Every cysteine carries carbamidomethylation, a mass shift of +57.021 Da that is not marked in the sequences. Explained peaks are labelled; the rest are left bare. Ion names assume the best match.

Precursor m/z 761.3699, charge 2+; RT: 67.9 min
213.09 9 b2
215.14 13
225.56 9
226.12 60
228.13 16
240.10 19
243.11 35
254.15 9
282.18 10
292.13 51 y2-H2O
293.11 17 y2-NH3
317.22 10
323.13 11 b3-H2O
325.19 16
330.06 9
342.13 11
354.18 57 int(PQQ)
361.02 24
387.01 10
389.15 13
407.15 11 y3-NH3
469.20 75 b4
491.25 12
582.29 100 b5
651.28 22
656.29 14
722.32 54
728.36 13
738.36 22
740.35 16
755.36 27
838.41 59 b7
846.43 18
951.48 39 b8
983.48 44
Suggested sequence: DPQQIQQIFNQY
Match probability: 90%
Modified residues: none | Theoretical neutral mass: 1520.7260 Da | Precursor mass error: -0.5 ppm | Share of listed intensity explained: 46% | Cleavages seen: 5 of 11 | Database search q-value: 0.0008 | Residues whose order the peaks leave open: D1-P2, F9-Y12

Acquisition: Sample conditions: organism: Bacillus sp. The enzyme used for digestion was trypsin.